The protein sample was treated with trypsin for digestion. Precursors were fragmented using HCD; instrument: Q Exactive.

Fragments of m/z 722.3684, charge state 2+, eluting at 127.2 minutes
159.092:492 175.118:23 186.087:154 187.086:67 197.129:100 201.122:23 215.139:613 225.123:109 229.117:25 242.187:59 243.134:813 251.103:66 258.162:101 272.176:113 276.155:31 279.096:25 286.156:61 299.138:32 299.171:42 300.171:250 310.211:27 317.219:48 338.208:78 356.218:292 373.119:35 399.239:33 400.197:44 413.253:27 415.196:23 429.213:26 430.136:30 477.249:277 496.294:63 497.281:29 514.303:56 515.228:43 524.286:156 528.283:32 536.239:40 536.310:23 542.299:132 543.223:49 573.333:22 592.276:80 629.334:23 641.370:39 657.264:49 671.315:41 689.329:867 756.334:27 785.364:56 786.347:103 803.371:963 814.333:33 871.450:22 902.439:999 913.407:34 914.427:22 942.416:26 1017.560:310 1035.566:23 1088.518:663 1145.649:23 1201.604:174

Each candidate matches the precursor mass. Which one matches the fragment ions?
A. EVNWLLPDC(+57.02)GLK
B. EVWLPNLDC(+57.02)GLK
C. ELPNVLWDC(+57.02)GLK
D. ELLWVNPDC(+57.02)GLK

Chosen: D (ELLWVNPDC(+57.02)GLK). Tally of matched b and y ions: 5 for A, 6 for B, 5 for C and 12 for D.

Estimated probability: 99%
Ions assigned: 317.219 -> y_3, 477.249 -> y_4, 592.276 -> y_5, 689.329 -> y_6, 803.371 -> y_7, 902.439 -> y_8, 1088.518 -> y_9, 1201.604 -> y_10, 243.134 -> b_2, 356.218 -> b_3, 542.299 -> b_4, 641.370 -> b_5, 242.187 -> y_2-18, 671.315 -> y_6-18, 785.364 -> y_7-18, 786.347 -> y_7-17, 225.123 -> b_2-18, 338.208 -> b_3-18, 524.286 -> b_4-18, 215.139 -> a_2, 514.303 -> a_4, 258.162 -> internal WV-28, 272.176 -> internal LW-28, 286.156 -> internal WV, 300.171 -> internal LW, 373.119 -> internal PDC(+57.02), 399.239 -> internal LWV, 400.197 -> internal WVN, 413.253 -> internal LLW, 430.136 -> internal PDC(+57.02)G, 543.223 -> internal PDC(+57.02)GL, 159.092 -> imm. W